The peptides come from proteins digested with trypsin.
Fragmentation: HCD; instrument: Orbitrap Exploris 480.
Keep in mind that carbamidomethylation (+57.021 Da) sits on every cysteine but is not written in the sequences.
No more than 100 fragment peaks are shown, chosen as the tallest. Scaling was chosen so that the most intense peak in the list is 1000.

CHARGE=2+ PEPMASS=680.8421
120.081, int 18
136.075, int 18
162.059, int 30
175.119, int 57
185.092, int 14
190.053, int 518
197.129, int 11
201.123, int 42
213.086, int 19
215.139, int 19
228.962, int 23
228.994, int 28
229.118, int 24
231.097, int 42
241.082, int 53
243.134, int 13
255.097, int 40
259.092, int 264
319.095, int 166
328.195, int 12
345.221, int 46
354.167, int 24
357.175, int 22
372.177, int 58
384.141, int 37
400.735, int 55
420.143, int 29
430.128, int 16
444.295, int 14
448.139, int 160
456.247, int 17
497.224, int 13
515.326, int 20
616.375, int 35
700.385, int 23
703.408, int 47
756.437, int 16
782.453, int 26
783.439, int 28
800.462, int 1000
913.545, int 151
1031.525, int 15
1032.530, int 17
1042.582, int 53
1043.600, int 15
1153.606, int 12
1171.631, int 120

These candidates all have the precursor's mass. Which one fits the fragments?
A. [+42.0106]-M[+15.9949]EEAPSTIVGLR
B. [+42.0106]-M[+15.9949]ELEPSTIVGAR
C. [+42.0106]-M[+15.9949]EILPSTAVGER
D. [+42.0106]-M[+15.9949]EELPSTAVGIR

Option D, [+42.0106]-M[+15.9949]EELPSTAVGIR.

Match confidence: near certain, 99%
Interpreted peaks: 175.119 [y1], 345.221 [y3], 444.295 [y4], 515.326 [y5], 616.375 [y6], 703.408 [y7], 800.462 [y8], 400.735 [y8++], 913.545 [y9], 1042.582 [y10], 1171.631 [y11], 190.053 [b1], 319.095 [b2], 448.139 [b3], 328.195 [y3-NH3], 782.453 [y8-H2O], 783.439 [y8-NH3], 1153.606 [y11-H2O], 255.097 [b2-CH4SO], 384.141 [b3-CH4SO], 430.128 [b3-H2O], 497.224 [b4-CH4SO], 162.059 [a1], 420.143 [a3], 185.092 [int PS], 215.139 [int EL-CO], 231.097 [int EE-CO], 241.082 [int EE-H2O], 243.134 [int EL], 259.092 [int EE], 354.167 [int EEL-H2O], 357.175 [int PSTA], 372.177 [int EEL], 456.247 [int PSTAV]